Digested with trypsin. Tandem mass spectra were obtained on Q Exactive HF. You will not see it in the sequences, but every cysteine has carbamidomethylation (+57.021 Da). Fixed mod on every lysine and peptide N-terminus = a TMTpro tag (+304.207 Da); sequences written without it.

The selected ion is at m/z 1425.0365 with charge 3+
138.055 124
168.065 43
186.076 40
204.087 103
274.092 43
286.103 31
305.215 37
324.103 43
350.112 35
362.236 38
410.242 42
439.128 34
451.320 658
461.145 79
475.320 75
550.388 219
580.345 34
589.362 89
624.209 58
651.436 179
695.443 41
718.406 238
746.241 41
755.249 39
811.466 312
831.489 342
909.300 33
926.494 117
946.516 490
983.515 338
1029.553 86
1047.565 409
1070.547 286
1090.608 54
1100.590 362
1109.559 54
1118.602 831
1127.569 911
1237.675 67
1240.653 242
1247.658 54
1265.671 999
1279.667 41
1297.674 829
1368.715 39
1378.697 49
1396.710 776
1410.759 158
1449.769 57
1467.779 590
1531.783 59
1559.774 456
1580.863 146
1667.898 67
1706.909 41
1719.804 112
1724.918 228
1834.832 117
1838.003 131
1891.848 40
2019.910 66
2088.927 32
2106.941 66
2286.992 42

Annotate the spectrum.
intact tag at 305.215 | int(YC) at 324.103 | b1 at 362.236 | int(YCD) at 439.128 | y1 at 451.320 | int(CDGQ) at 461.145 | b2 at 475.320 | y2 at 550.388 | b3 at 589.362 | y3 at 651.436 | b4 at 718.406 | y4 at 811.466 | b5 at 831.489 | y5 at 926.494 | b6 at 946.516 | y6 at 983.515 | b7-H2O at 1029.553 | b7 at 1047.565 | y7 at 1070.547 | a8 at 1090.608 | b8-H2O at 1100.590 | y8-H2O at 1109.559 | b8 at 1118.602 | y8 at 1127.569 | a9 at 1237.675 | y9 at 1240.653 | b9-H2O at 1247.658 | b9 at 1265.671 | y10-H2O at 1279.667 | y10 at 1297.674 | a10 at 1368.715 | b10-H2O at 1378.697 | b10 at 1396.710 | y11 at 1410.759 | y12-H2O at 1449.769 | y12 at 1467.779 | a11 at 1531.783 | b11 at 1559.774 | y13 at 1580.863 | y14 at 1667.898 | y15-H2O at 1706.909 | b12 at 1719.804 | y15 at 1724.918 | b13 at 1834.832 | y16 at 1838.003 | b14 at 1891.848 | b15 at 2019.910 | b16-H2O at 2088.927 | b16 at 2106.941

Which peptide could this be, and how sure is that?
GLNELDTAFMYCDGQSESILGSLGLGLGSGDCTVK - firm, 99%

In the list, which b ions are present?
b1, b2, b3, b4, b5, b6, b7, b8, b9, b10, b11, b12, b13, b14, b15 and b16.

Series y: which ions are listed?
y1, y2, y3, y4, y5, y6, y7, y8, y9, y10, y11, y12, y13, y14, y15 and y16.